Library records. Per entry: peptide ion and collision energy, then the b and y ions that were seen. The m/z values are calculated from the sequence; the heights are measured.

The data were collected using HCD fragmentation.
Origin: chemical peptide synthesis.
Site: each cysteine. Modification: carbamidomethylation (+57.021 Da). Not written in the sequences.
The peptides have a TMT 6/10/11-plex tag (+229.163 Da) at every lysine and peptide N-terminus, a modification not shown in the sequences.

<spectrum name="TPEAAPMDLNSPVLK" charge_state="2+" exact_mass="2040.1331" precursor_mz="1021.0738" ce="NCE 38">
<MZ>331.218 376.276 489.360 557.313 588.428 628.350 671.884 685.481 699.387 772.513 796.440 855.969 886.556 927.481 999.640 1042.508 1114.667 1155.592 1245.707 1269.635 1342.760 1356.667 1413.797 1484.834 1552.788 1665.872 1710.930</MZ>
<int>100 81 51 42 3 58 2 74 58 27 2 2 16 3 19 21 6 4 1 6 19 4 4 2 1 1 4</int>
<ann>"b1" "y1" "y2" "b3" "y3" "b4" "y10^2+" "y4" "b5" "y5" "b6" "y14^2+" "y6" "b7" "y7" "b8" "y8" "b9" "y9" "b10" "y10" "b11" "y11" "y12" "b13" "b14" "y14"</ann>
</spectrum>

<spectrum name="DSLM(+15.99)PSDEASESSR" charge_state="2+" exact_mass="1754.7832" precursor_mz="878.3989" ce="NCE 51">
<MZ>175.119 262.151 345.197 349.183 432.229 478.226 484.202 545.313 565.258 636.295 692.349 765.337 880.364 967.396 1064.449</MZ>
<int>52 15 100 32 94 8 2 50 7 20 5 28 5 2 6</int>
<ann>"y1" "y2" "b1" "y3" "b2" "y4" "y9^2+" "b3" "y5" "y6" "b4" "y7" "y8" "y9" "y10"</ann>
</spectrum>

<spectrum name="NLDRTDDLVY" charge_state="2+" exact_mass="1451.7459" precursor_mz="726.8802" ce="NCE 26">
<MZ>182.081 281.150 344.213 415.240 457.297 472.754 530.267 572.324 586.809 636.343 881.436 996.463 1059.527 1109.547 1172.611 1271.679</MZ>
<int>5 4 2 2 2 31 85 14 35 100 14 4 5 3 8 5</int>
<ann>"y1" "y2" "b1" "b5^2+" "b2" "b6^2+" "b7^2+" "b3" "b8^2+" "b9^2+" "y7" "y8" "b7" "y9" "b8" "b9"</ann>
</spectrum>

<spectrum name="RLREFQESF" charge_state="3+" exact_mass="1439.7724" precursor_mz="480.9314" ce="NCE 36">
<MZ>166.086 193.639 253.118 328.232 386.271 392.753 466.287 530.317 594.838 638.354</MZ>
<int>100 4 27 16 5 16 66 63 67 13</int>
<ann>"y1" "b1^2+" "y2" "b3^2+" "b1" "b4^2+" "b5^2+" "b6^2+" "b7^2+" "b8^2+"</ann>
</spectrum>

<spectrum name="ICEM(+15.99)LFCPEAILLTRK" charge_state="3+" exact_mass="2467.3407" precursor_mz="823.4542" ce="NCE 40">
<MZ>266.692 343.254 373.758 376.276 430.300 486.842 503.285 522.361 532.377 632.328 633.424 635.408 746.509 779.363 788.958 845.500 859.593 892.447 972.677 1039.515 1043.714 1172.756 1199.546 1269.809 1429.840 1576.908 1689.992</MZ>
<int>3 90 5 71 10 7 45 44 7 85 14 59 25 37 16 12 38 29 23 16 33 14 8 100 36 19 5</int>
<ann>"y2^2+" "b1" "y4^2+" "y1" "y5^2+" "y6^2+" "b2" "y7^2+" "y2" "b3" "y3" "y9^2+" "y4" "b4" "y11^2+" "y12^2+" "y5" "b5" "y6" "b6" "y7" "y8" "b7" "y9" "y10" "y11" "y12"</ann>
</spectrum>

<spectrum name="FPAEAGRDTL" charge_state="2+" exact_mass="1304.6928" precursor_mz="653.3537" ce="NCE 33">
<MZ>132.102 233.150 377.239 465.238 474.291 479.769 504.278 537.282 545.328 561.299 587.806 632.336 674.371 745.408 761.379 802.430 832.416 929.469</MZ>
<int>1 5 92 5 2 15 1 33 6 2 11 28 30 9 4 6 5 100</int>
<ann>"y1" "y2" "b1" "y9^2+" "b2" "b7^2+" "y4" "b8^2+" "b3" "y5" "b9^2+" "y6" "b4" "b5" "y7" "b6" "y8" "y9"</ann>
</spectrum>

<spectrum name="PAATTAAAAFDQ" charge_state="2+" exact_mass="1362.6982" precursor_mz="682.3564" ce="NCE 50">
<MZ>147.076 262.103 398.260 469.297 570.345 671.393 742.430 813.467 884.504</MZ>
<int>82 25 95 92 61 100 95 41 6</int>
<ann>"y1" "y2" "b2" "b3" "b4" "b5" "b6" "b7" "b8"</ann>
</spectrum>

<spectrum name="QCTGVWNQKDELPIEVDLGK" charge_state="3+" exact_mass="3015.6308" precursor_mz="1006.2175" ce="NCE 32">
<MZ>358.229 376.276 433.297 546.381 661.408 760.477 775.397 780.922 838.435 889.519 902.956 959.498 1064.567 1099.656 1129.088 1212.740 1236.136</MZ>
<int>18 18 27 55 27 18 18 9 55 18 64 100 9 64 9 9 27</int>
<ann>"b1" "y1" "y2" "y3" "y4" "y5" "b5" "b9^2+" "b10^2+" "y6" "b11^2+" "b12^2+" "b14^2+" "y8" "b15^2+" "y9" "b17^2+"</ann>
</spectrum>

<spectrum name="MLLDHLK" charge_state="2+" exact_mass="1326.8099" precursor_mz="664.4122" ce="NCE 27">
<MZ>361.211 371.226 376.276 420.236 474.295 484.311 489.360 587.379 626.419 702.406 741.446 839.465 854.530 952.549 967.614</MZ>
<int>46 2 53 2 35 5 33 21 81 100 23 27 17 16 16</int>
<ann>"b1" "y4^2+" "y1" "b5^2+" "b2" "y6^2+" "y2" "b3" "y3" "b4" "y4" "b5" "y5" "b6" "y6"</ann>
</spectrum>

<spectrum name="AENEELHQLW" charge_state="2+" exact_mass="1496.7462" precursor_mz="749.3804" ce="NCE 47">
<MZ>205.097 301.207 430.250 544.293 673.335 802.378 915.462</MZ>
<int>3 16 23 34 70 100 15</int>
<ann>"y1" "b1" "b2" "b3" "b4" "b5" "b6"</ann>
</spectrum>

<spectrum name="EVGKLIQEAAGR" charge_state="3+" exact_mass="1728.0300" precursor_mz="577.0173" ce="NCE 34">
<MZ>359.213 374.215 493.326 549.868 613.897 678.419 685.919 713.937 777.966</MZ>
<int>50 50 100 100 100 100 50 50 50</int>
<ann>"b1" "y4" "b5^2+" "b6^2+" "b7^2+" "b8^2+" "y11^2+" "b9^2+" "b11^2+"</ann>
</spectrum>

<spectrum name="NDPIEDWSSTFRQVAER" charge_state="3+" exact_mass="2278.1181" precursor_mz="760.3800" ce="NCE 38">
<MZ>175.119 304.162 344.213 375.199 459.240 474.267 503.775 556.293 590.807 602.326 669.377 683.847 798.419 805.882 903.436 910.950 913.446 1006.543 1053.010</MZ>
<int>66 4 23 9 100 9 2 24 3 13 18 34 10 3 4 24 37 3 2</int>
<ann>"y1" "y2" "b1" "y3" "b2" "y4" "y8^2+" "b3" "y10^2+" "y5" "b4" "y11^2+" "b5" "y13^2+" "b13^2+" "y15^2+" "b6" "y8" "b16^2+"</ann>
</spectrum>

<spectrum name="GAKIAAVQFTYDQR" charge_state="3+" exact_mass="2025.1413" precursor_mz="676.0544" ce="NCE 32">
<MZ>120.081 175.119 303.178 358.247 414.789 418.204 450.308 485.826 535.360 581.268 599.390 672.924 682.315 723.448 804.979 829.384 862.493 870.486 926.522 957.442 970.645 1056.511 1069.713 1127.548 1197.772 1198.585</MZ>
<int>2 17 100 3 6 1 15 26 23 2 34 17 4 12 2 6 53 1 3 6 3 3 3 2 1 2</int>
<ann>"Imm-F" "y1" "y2" "b3^2+" "b4^2+" "y3" "b5^2+" "b6^2+" "b7^2+" "y4" "b8^2+" "b9^2+" "y5" "b10^2+" "b11^2+" "y6" "b12^2+" "y13^2+" "b13^2+" "y7" "b6" "y8" "b7" "y9" "b8" "y10"</ann>
</spectrum>